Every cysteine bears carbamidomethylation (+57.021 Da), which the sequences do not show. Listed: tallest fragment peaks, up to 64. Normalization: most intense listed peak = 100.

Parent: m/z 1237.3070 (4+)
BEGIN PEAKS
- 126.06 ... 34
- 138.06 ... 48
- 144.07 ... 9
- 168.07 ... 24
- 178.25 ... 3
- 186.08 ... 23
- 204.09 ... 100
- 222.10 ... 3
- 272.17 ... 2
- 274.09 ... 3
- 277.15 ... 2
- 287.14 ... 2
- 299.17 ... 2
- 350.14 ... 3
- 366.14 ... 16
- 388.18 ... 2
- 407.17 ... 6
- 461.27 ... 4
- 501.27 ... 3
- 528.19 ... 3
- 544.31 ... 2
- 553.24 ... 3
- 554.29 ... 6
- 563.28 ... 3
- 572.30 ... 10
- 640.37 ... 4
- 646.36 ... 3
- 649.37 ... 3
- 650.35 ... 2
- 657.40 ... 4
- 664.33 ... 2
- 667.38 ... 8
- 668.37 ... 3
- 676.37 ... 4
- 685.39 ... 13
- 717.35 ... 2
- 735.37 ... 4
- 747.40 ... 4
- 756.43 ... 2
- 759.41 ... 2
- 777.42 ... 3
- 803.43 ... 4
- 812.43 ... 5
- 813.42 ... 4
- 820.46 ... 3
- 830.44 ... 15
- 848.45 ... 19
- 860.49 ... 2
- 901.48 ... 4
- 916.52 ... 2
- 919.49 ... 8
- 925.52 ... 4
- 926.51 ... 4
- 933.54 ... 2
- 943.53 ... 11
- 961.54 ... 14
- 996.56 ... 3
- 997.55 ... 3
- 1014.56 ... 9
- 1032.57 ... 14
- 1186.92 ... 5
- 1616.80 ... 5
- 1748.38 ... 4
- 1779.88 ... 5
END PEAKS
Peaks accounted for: no ion series assigned
Peptide call: none found
Measured neutral mass: 4945.199 Da

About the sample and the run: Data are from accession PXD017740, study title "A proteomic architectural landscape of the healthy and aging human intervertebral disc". The sample comes from Homo sapiens. Conditions of this sample: material: intervertebral disc; extract: 4M guanidine hydrochloride extract, tryptic peptides; fraction: high pH reversed-phase fraction 2. The proteins were cleaved with trypsin. Acquisition: HCD on Orbitrap Fusion Lumos.